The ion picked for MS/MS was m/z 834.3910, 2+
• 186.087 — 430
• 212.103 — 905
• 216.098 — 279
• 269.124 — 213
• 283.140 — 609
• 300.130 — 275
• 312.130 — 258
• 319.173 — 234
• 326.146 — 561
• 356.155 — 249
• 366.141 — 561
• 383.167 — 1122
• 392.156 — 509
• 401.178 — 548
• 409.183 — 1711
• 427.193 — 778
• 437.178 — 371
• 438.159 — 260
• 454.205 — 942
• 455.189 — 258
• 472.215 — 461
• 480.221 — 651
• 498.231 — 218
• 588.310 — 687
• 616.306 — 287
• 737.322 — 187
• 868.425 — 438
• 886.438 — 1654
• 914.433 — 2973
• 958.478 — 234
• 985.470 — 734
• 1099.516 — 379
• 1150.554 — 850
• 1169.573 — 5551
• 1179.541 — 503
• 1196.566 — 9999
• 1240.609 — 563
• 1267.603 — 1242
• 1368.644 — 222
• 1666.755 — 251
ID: ANNTAPNAPS(fo)NPATGSR
Est. probability: 60%
Also possible: ANNTAPNAPSNPAT(fo)GSR - 25%
These differ only in where the modification sits.
From protein: Putative Surface associated S-layer protein (NCAV_0187, A0A2K5AP30); Precursor neutral mass: 1666.767 Da
Peaks accounted for under the best match:
• 186.087 — 430 (b2)
• 212.103 — 905 (internal-PN)
• 216.098 — 279 (internal-NT)
• 269.124 — 213 (?)
• 283.140 — 609 (internal-APN)
• 300.130 — 275 (b3)
• 312.130 — 258 (?)
• 319.173 — 234 (y3)
• 326.146 — 561 (?)
• 356.155 — 249 (?)
• 366.141 — 561 (?)
• 383.167 — 1122 (b4-H2O)
• 392.156 — 509 (?)
• 401.178 — 548 (b4)
• 409.183 — 1711 (?)
• 427.193 — 778 (?)
• 437.178 — 371 (?)
• 438.159 — 260 (?)
• 454.205 — 942 (b5-H2O)
• 455.189 — 258 (b5-NH3)
• 472.215 — 461 (b5)
• 480.221 — 651 (?)
• 498.231 — 218 (?)
• 588.310 — 687 (y6)
• 616.306 — 287 (?)
• 737.322 — 187 (b8-NH3)
• 868.425 — 438 (?)
• 886.438 — 1654 (?)
• 914.433 — 2973 (y9)
• 958.478 — 234 (?)
• 985.470 — 734 (y10)
• 1099.516 — 379 (y11)
• 1150.554 — 850 (?)
• 1169.573 — 5551 (?)
• 1179.541 — 503 (y12-NH3)
• 1196.566 — 9999 (y12)
• 1240.609 — 563 (?)
• 1267.603 — 1242 (y13)
• 1368.644 — 222 (y14)
• 1666.755 — 251 (?)

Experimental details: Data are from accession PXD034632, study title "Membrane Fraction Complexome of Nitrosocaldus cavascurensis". Sample from Candidatus Nitrosocaldus cavascurensis. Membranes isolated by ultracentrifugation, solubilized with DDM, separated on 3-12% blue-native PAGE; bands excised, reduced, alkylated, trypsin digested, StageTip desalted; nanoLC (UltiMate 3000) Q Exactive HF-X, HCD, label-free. Conditions of this sample: material: cell membrane fraction; medium: freshwater medium with 1 mM ammonium chloride and 1 mM pyruvate; setting: bioreactor batch culture at 68 °C, pH 7.0; extract: n-dodecyl-beta-D-maltoside solubilized membrane proteins, blue-native PAGE gel bands. Digestion: trypsin. Peaks come from MaxQuant's processed lists, in which most multiply charged fragments are given as 1+.